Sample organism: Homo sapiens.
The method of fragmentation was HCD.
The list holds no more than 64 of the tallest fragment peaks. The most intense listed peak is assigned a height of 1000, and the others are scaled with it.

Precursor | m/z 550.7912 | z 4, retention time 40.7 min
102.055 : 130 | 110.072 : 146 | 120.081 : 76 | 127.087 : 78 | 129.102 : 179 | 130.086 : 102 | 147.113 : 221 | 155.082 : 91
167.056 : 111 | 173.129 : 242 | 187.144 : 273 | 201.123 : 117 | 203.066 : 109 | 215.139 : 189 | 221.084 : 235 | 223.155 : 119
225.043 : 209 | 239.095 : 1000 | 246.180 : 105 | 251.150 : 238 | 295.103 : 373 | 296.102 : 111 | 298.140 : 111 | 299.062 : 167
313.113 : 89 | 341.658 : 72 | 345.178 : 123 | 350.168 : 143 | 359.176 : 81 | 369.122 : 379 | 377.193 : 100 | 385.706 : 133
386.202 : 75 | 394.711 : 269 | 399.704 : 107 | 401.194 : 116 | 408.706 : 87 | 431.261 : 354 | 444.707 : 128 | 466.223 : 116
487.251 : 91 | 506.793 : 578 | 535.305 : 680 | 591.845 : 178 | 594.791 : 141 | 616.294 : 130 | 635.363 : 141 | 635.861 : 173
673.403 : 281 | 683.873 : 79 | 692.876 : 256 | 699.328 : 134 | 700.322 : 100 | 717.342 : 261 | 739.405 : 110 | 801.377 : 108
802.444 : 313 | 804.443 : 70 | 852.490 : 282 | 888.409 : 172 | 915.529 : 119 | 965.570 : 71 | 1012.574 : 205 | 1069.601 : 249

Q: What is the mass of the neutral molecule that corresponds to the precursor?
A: Multiplying (m/z − 1.00728) by 4 gives a neutral mass of 2199.136 Da.

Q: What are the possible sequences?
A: KKDDETVDSLGPLEKGQVKN - very high

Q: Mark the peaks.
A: Imm-E = 102.055; b_2^2 = 129.102; b_6-18^2 = 350.168; b_6^2 = 359.176; b_7-18^2 = 399.704; b_7^2 = 408.706; b_8^2 = 466.223; b_4 = 487.251; y_9^2 = 506.793; y_10^2 = 535.305; y_11^2 = 591.845; b_11^2 = 594.791; b_5 = 616.294; y_12^2 = 635.363; y_12^2+i = 635.861; y_6 = 673.403; y_13-18^2 = 683.873; y_13^2 = 692.876; b_6-18 = 699.328; b_6-17 = 700.322; b_6 = 717.342; y_7 = 802.444; y_8 = 915.529; y_9 = 1012.574; y_10 = 1069.601

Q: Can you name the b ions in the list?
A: b2, b4, b5, b6, b7, b8 and b11.